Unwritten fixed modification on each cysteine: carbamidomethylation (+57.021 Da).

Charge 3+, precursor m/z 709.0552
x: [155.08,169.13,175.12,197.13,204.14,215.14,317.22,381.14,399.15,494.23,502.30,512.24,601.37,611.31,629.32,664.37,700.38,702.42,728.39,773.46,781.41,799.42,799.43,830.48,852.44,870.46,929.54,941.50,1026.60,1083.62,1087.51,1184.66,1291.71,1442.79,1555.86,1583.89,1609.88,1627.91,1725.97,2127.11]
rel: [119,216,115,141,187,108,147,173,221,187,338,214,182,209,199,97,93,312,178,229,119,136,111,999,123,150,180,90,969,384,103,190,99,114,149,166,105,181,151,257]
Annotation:
- y2, 204.14
- y3, 317.22
- y5, 502.30
- y6, 601.37
- y7, 702.42
- y8, 773.46
- y9, 830.48
- y10, 929.54
- y11, 1026.60
- y12, 1083.62
- y13, 1184.66
- b6, 629.32
- b7, 728.39
- b8, 799.42
- b9, 870.46
- b10, 941.50
- b4-H2O, 399.15
- b5-H2O, 512.24
- b6-H2O, 611.31
- b8-H2O, 781.41
- b9-H2O, 852.44
- internal GP, 155.08
- internal PV-CO, 169.13
- internal PV, 197.13
- internal TL, 215.14
Leading candidate: EGETLVVAAATGPVGATVGQIGK (prob. 99%)
Theoretical neutral mass: 2124.1426 Da
Precursor mass error: +0.5 ppm
Share of listed intensity explained: 75%
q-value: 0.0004
Neutral mass: 2124.144 Da

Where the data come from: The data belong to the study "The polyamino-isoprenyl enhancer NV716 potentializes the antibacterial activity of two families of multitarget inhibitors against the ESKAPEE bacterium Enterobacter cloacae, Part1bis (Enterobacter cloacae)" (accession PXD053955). Material from Enterobacter cloacae was analysed. Conditions of this sample: strain: ATCC 23355; material: cell lysate; extract: streptavidin enrichment of click-labelled proteins. The protease used was trypsin. For these measurements the instrument was Q Exactive Plus. Multiply charged fragments may be listed at their singly charged m/z, since the data were charge-deconvoluted.